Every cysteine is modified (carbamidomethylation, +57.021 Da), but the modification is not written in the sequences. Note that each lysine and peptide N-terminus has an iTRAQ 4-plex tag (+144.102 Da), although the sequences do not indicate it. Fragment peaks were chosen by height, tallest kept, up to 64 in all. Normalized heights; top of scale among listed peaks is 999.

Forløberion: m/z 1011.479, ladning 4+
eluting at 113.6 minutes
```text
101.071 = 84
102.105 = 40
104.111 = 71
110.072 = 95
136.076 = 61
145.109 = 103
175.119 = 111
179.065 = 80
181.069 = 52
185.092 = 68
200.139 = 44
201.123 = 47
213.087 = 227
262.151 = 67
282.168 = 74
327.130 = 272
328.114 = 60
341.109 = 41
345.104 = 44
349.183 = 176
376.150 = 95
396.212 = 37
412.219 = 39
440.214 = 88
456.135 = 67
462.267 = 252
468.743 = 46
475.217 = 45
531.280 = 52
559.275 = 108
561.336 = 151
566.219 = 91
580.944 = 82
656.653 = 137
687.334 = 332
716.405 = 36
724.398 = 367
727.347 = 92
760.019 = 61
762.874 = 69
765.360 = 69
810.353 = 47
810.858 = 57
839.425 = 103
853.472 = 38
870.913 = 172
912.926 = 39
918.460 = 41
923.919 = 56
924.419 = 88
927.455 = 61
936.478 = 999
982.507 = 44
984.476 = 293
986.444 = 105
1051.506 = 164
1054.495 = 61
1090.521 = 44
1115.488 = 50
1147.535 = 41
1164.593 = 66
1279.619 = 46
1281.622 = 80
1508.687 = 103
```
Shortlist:
* HGGYQPSDEHKTDLNPDNLQGGDDLDPN[Deamidated]YVLSSR 0.99
Mods: deamidation on N28; Theoretical neutral mass: 4041.8820 Da; Backbone bonds with an ion: 24 of 33; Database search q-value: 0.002; Protein match: Creatine kinase B-type (Ckb, Q04447); Stretches of unproven order: P6-D8, H10-K11, T12-D13, P16-D17, L19-Q20, G21-D23
Annotated peaks:
```text
101.071 = 84 = Imm-Q
102.105 = 40 = unassigned
104.111 = 71 = unassigned
110.072 = 95 = Imm-H
136.076 = 61 = Imm-Y
145.109 = 103 = tag ion
175.119 = 111 = y1
179.065 = 80 = unassigned
181.069 = 52 = unassigned
185.092 = 68 = int(PS)
200.139 = 44 = unassigned
201.123 = 47 = int(LS)
213.087 = 227 = int(PD)
262.151 = 67 = y2
282.168 = 74 = b1
327.130 = 272 = int(NPD)
328.114 = 60 = int(DPN[Deamidated])
341.109 = 41 = unassigned
345.104 = 44 = int(GGDD)
349.183 = 176 = y3
376.150 = 95 = int(PN[Deamidated]Y)
396.212 = 37 = b3
412.219 = 39 = unassigned
440.214 = 88 = int(DLNP)
456.135 = 67 = unassigned
462.267 = 252 = y4
468.743 = 46 = y8^2
475.217 = 45 = int(PN[Deamidated]YV)
531.280 = 52 = a4
559.275 = 108 = b4
561.336 = 151 = y5
566.219 = 91 = int(PSDEH)
580.944 = 82 = b13^3
656.653 = 137 = b15^3
687.334 = 332 = b5
716.405 = 36 = unassigned
724.398 = 367 = y6
727.347 = 92 = b17^3
760.019 = 61 = unassigned
762.874 = 69 = b11^2
765.360 = 69 = b18^3
810.353 = 47 = unassigned
810.858 = 57 = unassigned
839.425 = 103 = y7
853.472 = 38 = unassigned
870.913 = 172 = b13^2
912.926 = 39 = unassigned
918.460 = 41 = y8-18
923.919 = 56 = y17-17^2
924.419 = 88 = y17-17^2+i
927.455 = 61 = b14^2
936.478 = 999 = y8
982.507 = 44 = unassigned
984.476 = 293 = b15^2
986.444 = 105 = b8
1051.506 = 164 = y9
1054.495 = 61 = unassigned
1090.521 = 44 = b17^2
1115.488 = 50 = b9
1147.535 = 41 = b18^2
1164.593 = 66 = y10
1279.619 = 46 = y11
1281.622 = 80 = unassigned
1508.687 = 103 = y14
```

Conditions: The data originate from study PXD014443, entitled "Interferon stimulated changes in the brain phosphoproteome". The origin of the sample is Mus musculus. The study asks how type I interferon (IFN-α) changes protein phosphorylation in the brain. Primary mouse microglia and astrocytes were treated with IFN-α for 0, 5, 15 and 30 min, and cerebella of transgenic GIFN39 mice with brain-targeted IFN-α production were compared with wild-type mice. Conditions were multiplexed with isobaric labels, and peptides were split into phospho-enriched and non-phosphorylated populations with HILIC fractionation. Sample conditions: material: primary astrocytes; extract: singly phosphorylated peptides; fraction: 2. Digestion of the proteins employed trypsin. Run on Q Exactive.